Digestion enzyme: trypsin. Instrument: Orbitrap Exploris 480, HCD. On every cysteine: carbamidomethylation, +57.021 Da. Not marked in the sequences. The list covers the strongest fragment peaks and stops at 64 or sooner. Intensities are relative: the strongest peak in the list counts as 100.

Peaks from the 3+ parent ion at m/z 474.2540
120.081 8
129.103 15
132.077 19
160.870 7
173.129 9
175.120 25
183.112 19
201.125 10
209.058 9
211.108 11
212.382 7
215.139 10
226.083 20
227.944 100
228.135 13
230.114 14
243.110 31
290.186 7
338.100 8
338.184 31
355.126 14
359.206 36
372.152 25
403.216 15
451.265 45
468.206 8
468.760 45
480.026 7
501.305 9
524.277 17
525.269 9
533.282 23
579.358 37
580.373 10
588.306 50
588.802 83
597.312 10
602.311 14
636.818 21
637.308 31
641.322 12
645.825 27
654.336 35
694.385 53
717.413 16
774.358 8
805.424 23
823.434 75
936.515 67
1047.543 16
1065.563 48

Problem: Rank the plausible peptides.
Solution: INQELEDKLYR (99%)

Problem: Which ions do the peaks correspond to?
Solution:
ion	m/z
y9-NH3²⁺	588.802
y6	823.434
y7	936.515
y5	694.385
y9-H2O²⁺	588.306
y8	1065.563
y7²⁺	468.760
y3	451.265
y4	579.358
y10²⁺	654.336
y2	338.184
int NQ	243.110
y10-NH3²⁺	645.825
int NQE	372.152
y1	175.120
y8²⁺	533.282
y6-H2O	805.424
y8-H2O²⁺	524.277
y8-H2O	1047.543
y6-H2O²⁺	403.216
b2	228.135
b2-NH3	211.108
y9²⁺	597.312
b4-NH3	468.206
y4²⁺	290.186

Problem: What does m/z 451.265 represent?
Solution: m/z 451.265 is labelled y3, which refers to the last 3 residues (LYR), charge 1+.

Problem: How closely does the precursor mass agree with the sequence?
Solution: Taking 474.2525 as the calculated m/z, the error equals +3.1 ppm.